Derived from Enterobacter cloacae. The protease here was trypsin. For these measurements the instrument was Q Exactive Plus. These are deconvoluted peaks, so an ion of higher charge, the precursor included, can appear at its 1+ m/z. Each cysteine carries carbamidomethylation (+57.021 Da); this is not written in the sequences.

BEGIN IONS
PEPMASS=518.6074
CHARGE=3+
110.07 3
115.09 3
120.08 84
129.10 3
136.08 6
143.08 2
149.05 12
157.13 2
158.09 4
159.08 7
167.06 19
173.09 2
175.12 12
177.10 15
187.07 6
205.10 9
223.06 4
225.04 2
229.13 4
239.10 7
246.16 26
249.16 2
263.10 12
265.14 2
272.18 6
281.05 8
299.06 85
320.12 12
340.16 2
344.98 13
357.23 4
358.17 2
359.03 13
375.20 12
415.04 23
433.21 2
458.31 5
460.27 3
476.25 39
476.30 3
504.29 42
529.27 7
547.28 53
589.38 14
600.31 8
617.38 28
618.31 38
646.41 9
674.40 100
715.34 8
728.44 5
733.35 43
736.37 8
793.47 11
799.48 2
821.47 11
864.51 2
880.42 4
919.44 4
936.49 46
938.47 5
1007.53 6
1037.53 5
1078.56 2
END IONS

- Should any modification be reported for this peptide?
  Negative.

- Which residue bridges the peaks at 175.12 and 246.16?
  The spacing of 71.04 matches alanine (A), whose residue mass is 71.04.

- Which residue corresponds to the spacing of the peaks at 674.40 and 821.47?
  With a residue mass of 147.07, phenylalanine (F) matches the gap of 147.07.

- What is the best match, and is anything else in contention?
  RVTFLGFDAATEAR
How sure: 99%

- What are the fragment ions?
  175.12 y1; 246.16 y2; 375.20 y3; 476.25 y4; 547.28 y5; 733.35 y7; 880.42 y8; 357.23 b3; 504.29 b4; 617.38 b5; 674.40 b6; 821.47 b7; 936.49 b8; 1007.53 b9; 158.09 y1-NH3; 229.13 y2-NH3; 358.17 y3-NH3; 529.27 y5-H2O; 265.14 y5-H2O 2+; 600.31 y6-H2O; 715.34 y7-H2O; 589.38 a5; 646.41 a6; 793.47 a7; 115.09 int(AA-CO); 143.08 int(AA); 159.08 int(DA-CO); 173.09 int(AT); 177.10 int(GF-CO); 187.07 int(DA); 205.10 int(GF); 263.10 int(FD); 320.12 int(GFD); 433.21 int(LGFD); 120.08 imm F

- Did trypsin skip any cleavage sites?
  1 left uncut: after R1.

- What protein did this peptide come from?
  UPF0304 protein HWQ14_12060 (HWQ14_12060, A0A7H8UEU1), residues 89 to 102; it is shared, with other genes numbering 4.

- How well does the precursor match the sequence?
  The theoretical m/z is 518.6072, which gives an error of +0.4 ppm.

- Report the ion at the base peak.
  The annotation at m/z 674.40 is b6, which stands for the first 6 residues (RVTFLG), charge 1+.